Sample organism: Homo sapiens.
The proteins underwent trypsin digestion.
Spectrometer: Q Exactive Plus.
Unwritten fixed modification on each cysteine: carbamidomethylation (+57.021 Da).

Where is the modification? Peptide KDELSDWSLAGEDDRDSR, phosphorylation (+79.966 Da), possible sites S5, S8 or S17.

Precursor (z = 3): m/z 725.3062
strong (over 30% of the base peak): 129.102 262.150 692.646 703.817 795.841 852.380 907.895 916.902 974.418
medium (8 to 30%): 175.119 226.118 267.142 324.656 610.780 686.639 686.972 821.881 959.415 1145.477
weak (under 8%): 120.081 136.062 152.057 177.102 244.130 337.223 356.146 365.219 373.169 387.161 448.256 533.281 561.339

Modified at S5: KDELS[Phospho]DWSLAGEDDRDSR. Supporting ion data: y11++ at 610.780 and y12++ at 703.817. Fit: S5, not S8. The assignment to S5 agrees with y2 at 262.150, y5++ at 324.656 and y12++ at 703.817, while the assignment to S17 does not.

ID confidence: confident
Interpreted peaks:
y1	175.119
b2-H2O	226.118
b2	244.130
y2	262.150
y4++	267.142
y5++	324.656
b3-NH3	356.146
b3	373.169
int DDR	387.161
y4	533.281
y11++	610.780
p-H3PO4+++	692.646
y12++	703.817
y14-H3PO4++	795.841
y15-H3PO4++	852.380
b16-H3PO4++	907.895
y16-H3PO4++	916.902
y17-H3PO4++	974.418